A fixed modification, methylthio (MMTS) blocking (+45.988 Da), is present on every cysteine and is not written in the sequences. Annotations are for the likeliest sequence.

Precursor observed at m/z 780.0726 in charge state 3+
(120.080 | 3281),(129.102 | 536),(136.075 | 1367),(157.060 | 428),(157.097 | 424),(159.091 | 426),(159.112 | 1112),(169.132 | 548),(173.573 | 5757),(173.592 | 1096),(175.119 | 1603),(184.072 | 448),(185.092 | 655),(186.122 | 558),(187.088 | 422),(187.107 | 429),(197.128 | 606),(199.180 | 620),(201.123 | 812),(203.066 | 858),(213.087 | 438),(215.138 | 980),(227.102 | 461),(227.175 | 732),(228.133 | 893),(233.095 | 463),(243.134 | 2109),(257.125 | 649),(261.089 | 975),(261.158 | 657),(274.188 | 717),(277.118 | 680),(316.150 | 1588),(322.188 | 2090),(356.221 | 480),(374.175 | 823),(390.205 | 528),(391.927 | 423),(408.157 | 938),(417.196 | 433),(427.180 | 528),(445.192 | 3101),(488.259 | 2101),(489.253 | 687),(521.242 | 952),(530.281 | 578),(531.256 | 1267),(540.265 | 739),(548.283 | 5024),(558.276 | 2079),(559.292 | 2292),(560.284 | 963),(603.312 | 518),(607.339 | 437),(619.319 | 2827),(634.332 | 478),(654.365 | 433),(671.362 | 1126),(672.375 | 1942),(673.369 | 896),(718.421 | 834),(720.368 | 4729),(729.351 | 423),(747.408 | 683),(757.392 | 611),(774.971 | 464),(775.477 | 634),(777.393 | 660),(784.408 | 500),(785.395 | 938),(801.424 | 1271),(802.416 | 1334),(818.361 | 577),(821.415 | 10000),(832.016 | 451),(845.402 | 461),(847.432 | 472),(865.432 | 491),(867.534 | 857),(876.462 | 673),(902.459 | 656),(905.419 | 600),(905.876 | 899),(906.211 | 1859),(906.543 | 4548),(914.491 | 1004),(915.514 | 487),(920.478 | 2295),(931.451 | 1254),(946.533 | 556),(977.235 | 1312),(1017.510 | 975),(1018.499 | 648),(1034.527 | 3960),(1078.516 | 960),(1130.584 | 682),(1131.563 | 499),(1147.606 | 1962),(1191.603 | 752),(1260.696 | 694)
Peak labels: [(175.12, "y1 +R"), (322.19, "y2 +F"), (548.28, "y4 +PE"), (619.32, "y5 +A"), (720.37, "y6 +T"), (821.42, "y7 +T"), (920.48, "y8 +V"), (1034.53, "y9 +N"), (1147.61, "y10 +L"), (1260.70, "y11 +L"), (203.07, "b2 +SD"), (316.15, "b3 +I"), (445.19, "b4 +E"), (558.28, "b5 +I"), (671.36, "b6 +L"), (802.42, "b7 +M"), (931.45, "b8 +E"), (1078.52, "b9 +F"), (1191.60, "b10 +L"), (530.28, "y4-H2O"), (531.26, "y4-NH3"), (902.46, "y8-H2O"), (1017.51, "y9-NH3"), (1130.58, "y10-NH3"), (427.18, "b4-H2O"), (540.27, "b5-H2O"), (417.20, "a4"), (199.18, "int(IL-CO)"), (201.12, "int(VT)"), (215.14, "int(IE-CO)"), (227.10, "int(PE)"), (227.18, "int(IL)"), (228.13, "int(LN)"), (233.10, "int(ME-CO)"), (243.13, "int(IE)"), (261.09, "int(ME)"), (261.16, "int(FL)"), (277.12, "int(EF)"), (374.18, "int(LME)"), (390.21, "int(EFL)"), (408.16, "int(MEF)"), (521.24, "int(LMEF)"), (120.08, "imm(F)")]
First choice: SDIEILMEFLLNVTTAPEFR
Reliability: secure
Next best: none
Modified residues: none
Elemental formula: C106H168N24O33S
Calculated monoisotopic mass: 2337.1926 Da
Explained intensity: 58%
Bonds covered: 17 of 19
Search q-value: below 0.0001
Protein's organism: Mus musculus

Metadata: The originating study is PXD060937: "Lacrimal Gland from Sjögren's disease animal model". Species of origin: Mus musculus. Recorded for this sample: material: lacrimal gland; strain: NOR/LtJ (NOD-derived); health: Sjögren's disease model (dry eye); time: 38 weeks of age; extract: urea lysate, S-Trap tryptic digest. Proteolysis was carried out with trypsin. Instrument used: Orbitrap Fusion ETD. Fragmentation used: HCD.